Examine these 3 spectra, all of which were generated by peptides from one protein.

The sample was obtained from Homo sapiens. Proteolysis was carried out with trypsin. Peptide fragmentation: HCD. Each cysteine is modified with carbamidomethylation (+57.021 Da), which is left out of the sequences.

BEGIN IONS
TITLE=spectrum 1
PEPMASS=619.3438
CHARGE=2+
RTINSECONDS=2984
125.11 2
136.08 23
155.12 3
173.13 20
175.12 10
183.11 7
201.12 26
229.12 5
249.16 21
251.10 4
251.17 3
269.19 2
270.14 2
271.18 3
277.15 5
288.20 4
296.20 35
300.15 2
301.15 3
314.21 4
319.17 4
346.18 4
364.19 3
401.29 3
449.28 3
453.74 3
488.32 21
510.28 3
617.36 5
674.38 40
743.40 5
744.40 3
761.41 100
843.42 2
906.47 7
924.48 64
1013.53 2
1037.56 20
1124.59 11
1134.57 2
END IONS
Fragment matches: y1 at 175.12 | y2 at 288.20 | y3 at 401.29 | y4 at 488.32 | y5 at 617.36 | y6 at 674.38 | y7 at 761.41 | y8 at 924.48 | y9 at 1037.56 | y10 at 1124.59 | b2 at 201.12 | b3 at 314.21 | y2-NH3 at 271.18 | y7-H2O at 743.40 | y8-H2O at 906.47 | y8-H2O^2+ at 453.74 | y9-H2O^2+ at 510.28 | b2-H2O at 183.11 | b3-H2O at 296.20 | a2 at 173.13 | int LY-CO at 249.16 | int YS at 251.10 | int LY at 277.15 | int SLY-H2O at 346.18 | int SLY at 364.19 | imm(Y) at 136.08
Call: LSLYSGESLLR
Posterior probability: 99%

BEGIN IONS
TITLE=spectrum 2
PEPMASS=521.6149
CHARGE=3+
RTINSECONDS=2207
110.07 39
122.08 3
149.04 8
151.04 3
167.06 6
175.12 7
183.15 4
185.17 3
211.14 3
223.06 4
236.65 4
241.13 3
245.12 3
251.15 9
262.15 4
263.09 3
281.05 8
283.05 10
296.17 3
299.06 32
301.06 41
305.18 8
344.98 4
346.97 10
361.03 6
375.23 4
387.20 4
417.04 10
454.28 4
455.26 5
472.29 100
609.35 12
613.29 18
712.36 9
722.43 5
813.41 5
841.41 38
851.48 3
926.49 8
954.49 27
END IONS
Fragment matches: y1 at 175.12 | y2 at 262.15 | y3 at 375.23 | y4 at 472.29 | y4^2+ at 236.65 | y5 at 609.35 | y5^2+ at 305.18 | y6 at 722.43 | y7 at 851.48 | b3 at 387.20 | b5 at 613.29 | b6 at 712.36 | b7 at 841.41 | b8 at 954.49 | y2-NH3 at 245.12 | y4-H2O at 454.28 | y4-NH3 at 455.26 | y5-H2O^2+ at 296.17 | b2-NH3 at 241.13 | a7 at 813.41 | a8 at 926.49 | int PL-CO at 183.15 | int PL at 211.14 | int LH at 251.15 | imm(H) at 110.07
Call: TREPEVELHPLSR
Posterior probability: 99%

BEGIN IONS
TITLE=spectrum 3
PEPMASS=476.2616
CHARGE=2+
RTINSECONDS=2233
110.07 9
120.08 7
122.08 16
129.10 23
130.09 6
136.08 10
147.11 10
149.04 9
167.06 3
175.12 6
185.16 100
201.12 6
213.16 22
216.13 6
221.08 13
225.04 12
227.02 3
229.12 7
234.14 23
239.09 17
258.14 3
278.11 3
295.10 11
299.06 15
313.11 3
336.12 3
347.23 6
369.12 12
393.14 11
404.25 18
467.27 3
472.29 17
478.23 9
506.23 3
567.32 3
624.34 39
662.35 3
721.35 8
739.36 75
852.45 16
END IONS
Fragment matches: y1 at 147.11 | y2 at 234.14 | y3 at 347.23 | y4 at 404.25 | y5 at 567.32 | y6 at 624.34 | y7 at 739.36 | y8 at 852.45 | b2 at 213.16 | y1-H2O at 129.10 | y1-NH3 at 130.09 | y2-H2O at 216.13 | y7-H2O at 721.35 | a2 at 185.16 | int LS at 201.12 | int LN[Deamidated] at 229.12 | int GLS at 258.14 | int GYG at 278.11 | int N[Deamidated]GY at 336.12 | int N[Deamidated]GYG at 393.14 | imm(Y) at 136.08
Call: VLN[Deamidated]GYGLSK
Posterior probability: 99%

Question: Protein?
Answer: Uncharacterized protein C3orf20 (C3orf20, Q8ND61).

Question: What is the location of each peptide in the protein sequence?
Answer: LSLYSGESLLR (596-606), VLNGYGLSK (797-805), TREPEVELHPLSR (878-890).

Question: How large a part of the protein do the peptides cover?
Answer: Of the 904 residues in the protein, the peptides cover 33, or 4%.